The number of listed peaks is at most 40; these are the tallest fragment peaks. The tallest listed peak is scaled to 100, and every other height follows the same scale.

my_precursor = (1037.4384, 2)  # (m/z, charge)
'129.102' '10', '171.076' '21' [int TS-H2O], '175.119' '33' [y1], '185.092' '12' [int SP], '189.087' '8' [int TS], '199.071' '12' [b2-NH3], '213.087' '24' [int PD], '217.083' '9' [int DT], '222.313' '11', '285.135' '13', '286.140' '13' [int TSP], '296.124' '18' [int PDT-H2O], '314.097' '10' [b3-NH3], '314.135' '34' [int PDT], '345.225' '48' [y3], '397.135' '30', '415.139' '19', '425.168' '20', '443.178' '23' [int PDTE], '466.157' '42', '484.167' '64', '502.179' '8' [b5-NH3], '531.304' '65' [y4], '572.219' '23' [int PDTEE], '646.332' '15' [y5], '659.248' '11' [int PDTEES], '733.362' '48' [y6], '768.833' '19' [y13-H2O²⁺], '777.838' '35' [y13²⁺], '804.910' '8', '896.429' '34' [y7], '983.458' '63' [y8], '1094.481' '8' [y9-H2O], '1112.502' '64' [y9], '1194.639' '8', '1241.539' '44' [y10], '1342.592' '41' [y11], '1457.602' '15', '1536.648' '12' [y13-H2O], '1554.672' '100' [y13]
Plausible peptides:
- QSDTSPDTEESYSDWGLR picked at isotope +1 [moderate, 70%]
- Q(deam)SDTSPDTEESYSDWGLR [very weak, 20%]
Protein match: Group XIIB secretory phospholipase A2-like protein (PLA2G12B, Q9BX93); Protein positions: 20-37; Protein's organism: Homo sapiens; Observed mass: 2072.862 Da (M+1 peak)

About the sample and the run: Species: Homo sapiens. Recorded for this sample: material: liver tissue; method: LC-MS/MS, Q Exactive HF. Fragmentation by HCD.